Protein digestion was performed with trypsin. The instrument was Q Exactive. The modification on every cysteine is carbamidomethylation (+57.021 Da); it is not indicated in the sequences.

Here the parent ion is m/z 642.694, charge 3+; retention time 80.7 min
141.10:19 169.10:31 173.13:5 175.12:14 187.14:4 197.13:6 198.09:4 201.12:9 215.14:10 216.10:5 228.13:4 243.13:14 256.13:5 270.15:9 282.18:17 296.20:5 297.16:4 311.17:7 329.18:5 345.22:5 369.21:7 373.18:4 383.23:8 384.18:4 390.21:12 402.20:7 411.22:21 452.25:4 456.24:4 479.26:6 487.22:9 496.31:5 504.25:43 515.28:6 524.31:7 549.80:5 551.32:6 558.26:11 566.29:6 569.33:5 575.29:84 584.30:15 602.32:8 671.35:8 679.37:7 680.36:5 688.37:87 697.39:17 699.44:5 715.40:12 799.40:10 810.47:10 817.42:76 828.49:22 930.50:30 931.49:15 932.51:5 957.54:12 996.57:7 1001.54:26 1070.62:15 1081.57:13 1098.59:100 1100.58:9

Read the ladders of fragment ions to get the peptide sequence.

The precursor m/z of 642.694 at charge 3+ translates to a neutral mass of 1925.060 Da.

With water plus a proton (19.018) as the starting point, the y ladder from the C-terminus reads:
y1 175.12: +156.10 = R
y3 390.21: +215.09 = maybe N + T, or Q + S; order not shown
y4 504.25: +114.04 = N
y5 575.29: +71.04 = A
y6 688.37: +113.08 = L/I
y7 817.42: +129.05 = E
y8 930.50: +113.08 = L/I
y9 1001.54: +71.04 = A
y10 1098.59: +97.05 = P
From: last y ion; to: whole peptide (MH+); difference: 827.48 = an unresolved gap

Reading the b ions from the N-terminus, with a proton (1.007) as the start:
b2 201.12: +200.11 = maybe L/I + S, or T + V; order not shown
b? 515.28: +314.16 = maybe K + W; order not shown
b? 602.32: +87.04 = S
b? 715.40: +113.08 = L/I
b? 828.49: +113.09 = L/I
b? 996.57: +168.08 = maybe A + P; order not shown

Together the steps give (200.11 Da)(314.16 Da)SLLPALELAN(215.09 Da)R, with each open stretch written as its mass. L stands for leucine or isoleucine, which have the same mass.

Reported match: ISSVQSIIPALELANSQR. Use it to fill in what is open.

200.11: IS, 200.116 by calculation
314.16: SVQ, 314.159 by calculation
215.09: SQ, 215.091 by calculation
The peptide's calculated mass is 1925.058 Da.

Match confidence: 99%
Peak annotations:
  141.10 internal PA-CO
  169.10 internal PA
  173.13 a2
  175.12 y1
  198.09 internal QS-H2O
  201.12 b2
  215.14 internal LE-CO
  216.10 internal QS
  228.13 internal VQ
  243.13 internal LE
  270.15 b3-H2O
  282.18 internal IPA
  311.17 internal QSI-H2O
  329.18 internal QSI
  369.21 b4-H2O
  373.18 y3-NH3
  390.21 y3
  402.20 internal SSVQ
  411.22 internal PALE
  487.22 y4-NH3
  504.25 y4
  515.28 b5
  524.31 internal PALEL
  549.80 y10 2+
  558.26 y5-NH3
  575.29 y5
  584.30 b6-H2O
  602.32 b6
  671.35 y6-NH3
  688.37 y6
  697.39 b7-H2O
  715.40 b7
  799.40 y7-H2O
  810.47 b8-H2O
  817.42 y7
  828.49 b8
  930.50 y8
  996.57 b10
  1001.54 y9
  1081.57 y10-NH3
  1098.59 y10